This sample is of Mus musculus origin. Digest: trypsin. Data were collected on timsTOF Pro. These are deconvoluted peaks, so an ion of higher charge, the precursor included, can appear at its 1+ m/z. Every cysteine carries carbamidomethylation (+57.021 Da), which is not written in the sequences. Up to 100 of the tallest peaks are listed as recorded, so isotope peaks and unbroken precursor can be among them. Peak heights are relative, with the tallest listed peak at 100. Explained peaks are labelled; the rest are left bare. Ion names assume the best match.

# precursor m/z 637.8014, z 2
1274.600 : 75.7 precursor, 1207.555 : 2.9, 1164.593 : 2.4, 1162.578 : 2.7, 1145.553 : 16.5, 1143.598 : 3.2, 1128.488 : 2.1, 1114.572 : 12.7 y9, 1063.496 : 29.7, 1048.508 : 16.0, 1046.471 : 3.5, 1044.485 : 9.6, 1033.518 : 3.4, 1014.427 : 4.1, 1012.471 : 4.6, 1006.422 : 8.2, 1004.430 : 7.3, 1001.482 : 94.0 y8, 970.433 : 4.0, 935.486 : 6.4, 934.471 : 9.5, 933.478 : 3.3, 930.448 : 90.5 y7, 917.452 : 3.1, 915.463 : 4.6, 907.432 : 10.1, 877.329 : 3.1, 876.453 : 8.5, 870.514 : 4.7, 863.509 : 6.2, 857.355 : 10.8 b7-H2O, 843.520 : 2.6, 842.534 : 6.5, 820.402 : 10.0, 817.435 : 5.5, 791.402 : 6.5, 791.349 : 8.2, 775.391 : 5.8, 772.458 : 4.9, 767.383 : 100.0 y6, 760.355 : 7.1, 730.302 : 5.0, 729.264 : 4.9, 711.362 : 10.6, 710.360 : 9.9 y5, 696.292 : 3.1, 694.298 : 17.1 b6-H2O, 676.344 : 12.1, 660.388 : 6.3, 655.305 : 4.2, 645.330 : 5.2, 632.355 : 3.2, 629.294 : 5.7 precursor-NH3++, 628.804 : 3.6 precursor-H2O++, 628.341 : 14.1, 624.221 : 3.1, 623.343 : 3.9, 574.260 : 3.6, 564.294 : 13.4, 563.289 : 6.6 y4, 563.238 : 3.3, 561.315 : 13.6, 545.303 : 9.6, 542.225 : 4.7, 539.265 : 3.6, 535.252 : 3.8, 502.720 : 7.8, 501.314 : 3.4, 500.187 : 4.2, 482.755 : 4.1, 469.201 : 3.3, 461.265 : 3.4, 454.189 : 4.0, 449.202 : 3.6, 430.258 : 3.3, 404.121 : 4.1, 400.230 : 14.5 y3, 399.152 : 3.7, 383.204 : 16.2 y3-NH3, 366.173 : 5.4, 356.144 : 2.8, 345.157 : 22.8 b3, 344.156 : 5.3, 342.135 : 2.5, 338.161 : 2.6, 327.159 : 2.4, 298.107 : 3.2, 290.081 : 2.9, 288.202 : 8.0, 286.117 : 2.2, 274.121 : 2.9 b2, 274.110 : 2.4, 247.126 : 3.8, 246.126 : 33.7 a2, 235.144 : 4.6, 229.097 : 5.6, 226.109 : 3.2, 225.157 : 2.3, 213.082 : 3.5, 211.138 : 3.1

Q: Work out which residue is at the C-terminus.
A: Arginine, written R.

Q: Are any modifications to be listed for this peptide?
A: None.

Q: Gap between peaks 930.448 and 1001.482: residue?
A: It works out to 71.034, which fits alanine (A) (residue mass 71.037).

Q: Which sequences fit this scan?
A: CLAYGFYPQR
Chance of being right: 99%

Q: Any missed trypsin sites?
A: No.

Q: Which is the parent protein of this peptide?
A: Zinc-alpha-2-glycoprotein (Azgp1, Q64726), residues 220 to 229.